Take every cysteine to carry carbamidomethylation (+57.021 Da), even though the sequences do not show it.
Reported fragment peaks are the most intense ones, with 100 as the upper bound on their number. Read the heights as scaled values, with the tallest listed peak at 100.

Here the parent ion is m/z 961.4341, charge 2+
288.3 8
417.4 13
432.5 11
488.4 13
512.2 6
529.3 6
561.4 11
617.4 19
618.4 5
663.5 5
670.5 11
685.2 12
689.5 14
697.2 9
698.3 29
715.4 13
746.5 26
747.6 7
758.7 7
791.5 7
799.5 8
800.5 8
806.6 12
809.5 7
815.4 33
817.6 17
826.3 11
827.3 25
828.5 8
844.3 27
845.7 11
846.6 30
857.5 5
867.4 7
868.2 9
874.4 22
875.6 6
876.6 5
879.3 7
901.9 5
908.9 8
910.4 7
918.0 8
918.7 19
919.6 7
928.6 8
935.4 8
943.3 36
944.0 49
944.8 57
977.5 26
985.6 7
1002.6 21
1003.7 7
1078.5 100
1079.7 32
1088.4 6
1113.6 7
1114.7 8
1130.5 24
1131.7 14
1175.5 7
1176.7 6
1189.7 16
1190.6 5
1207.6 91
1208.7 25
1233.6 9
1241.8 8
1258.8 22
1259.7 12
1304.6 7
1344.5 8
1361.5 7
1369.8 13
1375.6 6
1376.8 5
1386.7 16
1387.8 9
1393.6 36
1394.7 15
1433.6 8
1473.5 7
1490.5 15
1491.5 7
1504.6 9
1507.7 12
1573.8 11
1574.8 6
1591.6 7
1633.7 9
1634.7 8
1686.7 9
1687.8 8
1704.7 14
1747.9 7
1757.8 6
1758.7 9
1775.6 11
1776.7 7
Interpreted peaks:
432.5 y4
512.2 b5-NH3
529.3 b5
561.4 y5
689.5 y6
697.2 b6-H2O or y11²⁺
698.3 b6-NH3
715.4 b6
799.5 y7-H2O
817.6 y7
826.3 b7-H2O
827.3 b7-NH3
828.5 b7-NH3 iso1
844.3 b7
977.5 y8
1078.5 y9
1079.7 y9 iso1
1088.4 b9-NH3
1207.6 y10
1208.7 y10 iso1
1233.6 b10
1344.5 b11-NH3
1361.5 b11
1375.6 y11-H2O
1376.8 y11-H2O iso1
1393.6 y11
1394.7 y11 iso1
1473.5 b12-NH3
1490.5 b12
1491.5 b12 iso1
1507.7 y12
1573.8 b13-H2O
1574.8 b13-H2O iso1
1591.6 b13
1686.7 b14-H2O
1704.7 b14
1747.9 a15
1757.8 b15-H2O
1758.7 b15-NH3
1775.6 b15
1776.7 b15 iso1
Leading candidate: VADENWETCQQETLAK
Confidence in the match: high, 99%
Chemical formula: C80H124N22O31S
Mass error: +0.7 ppm
Bond coverage: 12 of 15
From protein: THO complex subunit MFT1 (MFT1, P33441)
Organism: Saccharomyces cerevisiae
Observed mass: 1920.854 Da
Stretches of unproven order: V1-E4

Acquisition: The analysed material came from Saccharomyces cerevisiae. Proteolytic enzyme: trypsin. Measured on LTQ Orbitrap. Low-resolution MS/MS; allow 0.5 m/z on fragment masses.